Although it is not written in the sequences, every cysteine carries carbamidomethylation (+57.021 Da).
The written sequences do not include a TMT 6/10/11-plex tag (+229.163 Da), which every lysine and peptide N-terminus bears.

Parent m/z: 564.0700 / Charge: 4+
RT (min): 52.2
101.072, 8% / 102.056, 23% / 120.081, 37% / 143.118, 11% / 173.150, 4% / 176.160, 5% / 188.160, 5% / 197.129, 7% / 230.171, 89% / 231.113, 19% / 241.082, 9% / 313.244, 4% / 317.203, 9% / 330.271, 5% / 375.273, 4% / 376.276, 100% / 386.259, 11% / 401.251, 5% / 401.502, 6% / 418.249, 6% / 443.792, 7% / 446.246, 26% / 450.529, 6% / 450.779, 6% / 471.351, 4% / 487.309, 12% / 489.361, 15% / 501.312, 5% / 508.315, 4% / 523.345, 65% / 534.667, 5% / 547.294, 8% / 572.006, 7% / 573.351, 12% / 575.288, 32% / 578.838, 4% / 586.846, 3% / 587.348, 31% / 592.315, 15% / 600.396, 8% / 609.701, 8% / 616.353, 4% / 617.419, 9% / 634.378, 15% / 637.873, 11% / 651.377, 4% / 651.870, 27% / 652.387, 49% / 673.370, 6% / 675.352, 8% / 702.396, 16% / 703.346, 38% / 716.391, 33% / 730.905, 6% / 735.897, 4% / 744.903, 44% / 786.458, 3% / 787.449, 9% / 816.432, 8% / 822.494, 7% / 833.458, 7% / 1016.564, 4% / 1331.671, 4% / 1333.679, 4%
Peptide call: SEEQLKEEGIEFK, probability 0.99
Calculated mass: 2252.2509 Da
Share of listed intensity explained: 73%
Backbone bonds with an ion: 12 of 12
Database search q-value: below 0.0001
Measured neutral mass: 2252.251 Da
Order not fixed by the main ion series: none
Ion assignments: Imm-Q (101.072); Imm-E (102.056); Imm-F (120.081); cleaved tag (230.171); b1 (317.203); y1 (376.276); a2 (418.249); b2 (446.246); LK internal (471.351); KE internal (487.309); y2 (523.345); a3 (547.294); b3 (575.288); b6-NH3^2+ (578.838); b6^2+ (587.348); LKE internal (600.396); KEE internal (616.353); y3-H2O (634.378); b7^2+ (651.870); y3 (652.387); KEEG internal (673.370); a4 (675.352); b4 (703.346); b8^2+ (716.391); b9-H2O^2+ (735.897); b9^2+ (744.903); b5 (816.432); y5 (822.494)

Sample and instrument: The sample analysed here came from Mus musculus. Proteomics of mouse muscle with chronic mTORC1 stimulation through muscle-specific Tsc1 deletion, with or without PKB/Akt stimulation, compared with controls. The study tests how mTORC1 drives ubiquitin-proteasome system stimulation and muscle atrophy. Conditions of this sample: material: skeletal muscle. Peptides were generated by digestion with trypsin. Source instrument: Q Exactive HF.